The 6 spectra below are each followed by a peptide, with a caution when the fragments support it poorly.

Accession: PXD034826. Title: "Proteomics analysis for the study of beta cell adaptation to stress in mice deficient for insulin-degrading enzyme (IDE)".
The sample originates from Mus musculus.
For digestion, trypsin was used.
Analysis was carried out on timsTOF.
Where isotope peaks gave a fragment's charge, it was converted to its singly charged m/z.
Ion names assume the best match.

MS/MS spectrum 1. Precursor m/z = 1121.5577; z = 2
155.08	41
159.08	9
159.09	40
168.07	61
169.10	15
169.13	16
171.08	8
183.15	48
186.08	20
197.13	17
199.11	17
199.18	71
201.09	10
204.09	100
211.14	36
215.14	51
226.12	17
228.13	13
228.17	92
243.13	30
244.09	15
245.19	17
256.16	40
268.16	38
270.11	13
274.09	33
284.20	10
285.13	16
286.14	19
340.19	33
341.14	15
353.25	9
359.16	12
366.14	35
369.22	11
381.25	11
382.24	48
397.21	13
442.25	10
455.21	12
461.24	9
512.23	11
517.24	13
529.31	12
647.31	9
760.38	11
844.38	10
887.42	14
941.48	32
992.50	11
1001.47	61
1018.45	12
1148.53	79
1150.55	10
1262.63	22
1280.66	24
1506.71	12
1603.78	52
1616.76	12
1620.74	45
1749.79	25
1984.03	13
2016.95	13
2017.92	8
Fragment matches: y9 (1148.53); a2 (199.18); y8 (1001.47); y3 (382.24); y2 (245.19); y7 (887.42); y4 (529.31); b4 (381.25); b3 (284.20); a4 (353.25)
Best hit: IIGPLEDNELFNQDDFHLL - 0.90
Mods: none; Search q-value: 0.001; Species: Mus musculus; Precursor neutral mass: 2241.101 Da

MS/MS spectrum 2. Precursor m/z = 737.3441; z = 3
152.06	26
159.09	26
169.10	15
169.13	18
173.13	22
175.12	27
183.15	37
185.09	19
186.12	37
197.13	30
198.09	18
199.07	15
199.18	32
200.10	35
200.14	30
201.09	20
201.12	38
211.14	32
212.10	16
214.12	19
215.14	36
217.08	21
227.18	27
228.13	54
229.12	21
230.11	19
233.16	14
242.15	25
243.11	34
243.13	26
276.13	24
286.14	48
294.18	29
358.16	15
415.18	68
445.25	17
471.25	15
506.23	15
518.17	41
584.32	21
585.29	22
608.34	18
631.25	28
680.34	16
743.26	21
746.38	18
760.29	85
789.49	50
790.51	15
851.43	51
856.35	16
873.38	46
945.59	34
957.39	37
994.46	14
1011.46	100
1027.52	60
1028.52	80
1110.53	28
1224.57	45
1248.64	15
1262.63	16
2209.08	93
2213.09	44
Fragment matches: y8 (1011.46); b6 (760.29); y7 (851.43); b7 (873.38); y10 (1224.57); b4 (518.17); b2 (243.11); y2 (294.18); b5 (631.25); y9 (1110.53); b6-NH3 (743.26); y5 (608.34); b7-NH3 (856.35); internal DLE (358.16); y8^2+ (506.23)
Best hit: [+57.0215]-GQC[+57.0215]DLELINVC[+57.0215]NENSLFK - 0.60
Precursor neutral mass: 2209.010 Da

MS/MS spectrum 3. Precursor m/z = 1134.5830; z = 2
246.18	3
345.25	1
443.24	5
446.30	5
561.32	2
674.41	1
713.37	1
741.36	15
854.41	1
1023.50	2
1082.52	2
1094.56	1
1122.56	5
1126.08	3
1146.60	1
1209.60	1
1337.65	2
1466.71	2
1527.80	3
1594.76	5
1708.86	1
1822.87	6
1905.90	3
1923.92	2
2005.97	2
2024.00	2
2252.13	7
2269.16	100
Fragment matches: b8 (741.36); b18 (1822.87); y4 (446.30); b5 (443.24); b12 (1122.56); b16 (1594.76); y2 (246.18); y14 (1527.80); prec-NH3^2+ (1126.08); b19-H2O (1905.90); b11 (1023.50); b19 (1923.92); b14 (1337.65); b20-NH3 (2005.97); y5 (561.32); y3 (345.25); a12 (1094.56); b13 (1209.60); a8 (713.37); y6 (674.41); y10 (1146.60)
Best hit: RGAGTP[+15.9949]GQPGQVSQQELDTVVK - 0.70
Precursor neutral mass: 2267.151 Da

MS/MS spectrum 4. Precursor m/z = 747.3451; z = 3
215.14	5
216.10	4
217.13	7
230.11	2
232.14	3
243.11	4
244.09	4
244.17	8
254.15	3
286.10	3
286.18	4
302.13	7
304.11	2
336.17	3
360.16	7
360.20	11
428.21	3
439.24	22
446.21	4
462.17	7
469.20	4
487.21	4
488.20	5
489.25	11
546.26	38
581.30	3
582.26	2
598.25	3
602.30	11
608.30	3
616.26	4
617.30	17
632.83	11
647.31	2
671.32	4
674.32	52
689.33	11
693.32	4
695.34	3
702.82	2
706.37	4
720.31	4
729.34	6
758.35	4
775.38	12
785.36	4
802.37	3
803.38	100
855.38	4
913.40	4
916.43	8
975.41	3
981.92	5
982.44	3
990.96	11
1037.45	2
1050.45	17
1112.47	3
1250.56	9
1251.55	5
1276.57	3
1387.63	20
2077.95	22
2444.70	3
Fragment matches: y11^2+ (674.32); y10^2+ (617.30); a3 (244.17); b3-H2O (254.15); b5-H2O (428.21); y10-H2O^2+ (608.30)
Best hit: LGTSSDSGSTNTM[+15.9949]NTNFKFSK - 0.35
Precursor neutral mass: 2239.013 Da

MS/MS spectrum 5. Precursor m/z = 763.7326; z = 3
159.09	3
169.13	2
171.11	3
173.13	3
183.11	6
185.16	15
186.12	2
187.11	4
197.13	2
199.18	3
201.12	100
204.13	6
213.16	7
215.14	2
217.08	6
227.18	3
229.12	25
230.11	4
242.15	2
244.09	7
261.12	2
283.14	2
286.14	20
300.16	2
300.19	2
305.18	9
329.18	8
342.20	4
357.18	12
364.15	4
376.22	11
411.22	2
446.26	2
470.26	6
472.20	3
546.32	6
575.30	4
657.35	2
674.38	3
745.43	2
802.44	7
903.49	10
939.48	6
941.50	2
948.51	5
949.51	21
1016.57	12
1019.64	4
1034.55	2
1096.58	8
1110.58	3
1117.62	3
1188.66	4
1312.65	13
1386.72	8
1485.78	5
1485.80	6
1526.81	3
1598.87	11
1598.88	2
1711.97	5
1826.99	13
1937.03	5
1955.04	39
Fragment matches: no assignments
Best hit: no confident match
Precursor neutral mass: 2288.176 Da

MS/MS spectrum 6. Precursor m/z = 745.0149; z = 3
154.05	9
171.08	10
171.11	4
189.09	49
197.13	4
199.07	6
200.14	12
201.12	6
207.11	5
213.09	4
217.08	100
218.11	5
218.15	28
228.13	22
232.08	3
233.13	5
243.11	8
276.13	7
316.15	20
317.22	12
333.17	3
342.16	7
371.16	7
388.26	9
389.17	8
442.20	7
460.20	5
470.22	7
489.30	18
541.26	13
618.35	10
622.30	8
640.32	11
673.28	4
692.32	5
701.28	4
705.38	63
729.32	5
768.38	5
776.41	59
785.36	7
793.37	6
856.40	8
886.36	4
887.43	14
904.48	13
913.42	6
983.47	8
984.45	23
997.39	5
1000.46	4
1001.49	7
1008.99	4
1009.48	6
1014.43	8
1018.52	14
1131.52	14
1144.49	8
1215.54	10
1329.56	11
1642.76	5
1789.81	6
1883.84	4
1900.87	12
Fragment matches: b2 (217.08); y7 (705.38); y8 (776.41); a2 (189.09); y2 (218.15); b10 (984.45); internal VQ (228.13); b3 (316.15); y5 (489.30); y10 (1018.52); y9 (904.48); y3 (317.22); y2-H2O (200.14); y19-NH3 (1900.87); b13 (1329.56); y6 (618.35); y4 (388.26); internal ASET (389.17); b8 (856.40); b11 (1144.49); internal NQ (243.11); b7 (785.36); internal FGH (342.16); internal QF (276.13); y10-NH3 (1001.49); b9 (913.42); y2-NH3 (201.12); y18 (1789.81); y16^2+ (793.37); b2-H2O (199.07); y17 (1642.76); b14^2+ (729.32); y20-NH3^2+ (1000.46); internal AV (171.11); y20^2+ (1008.99); internal AC[+57.0215] (232.08)
Best hit: SEVQFGHAGAC[+57.0215]ANQASETAVAK - 0.99
Mods: carbamidomethylation on C11; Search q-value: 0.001; Species: Mus musculus; Precursor neutral mass: 2232.023 Da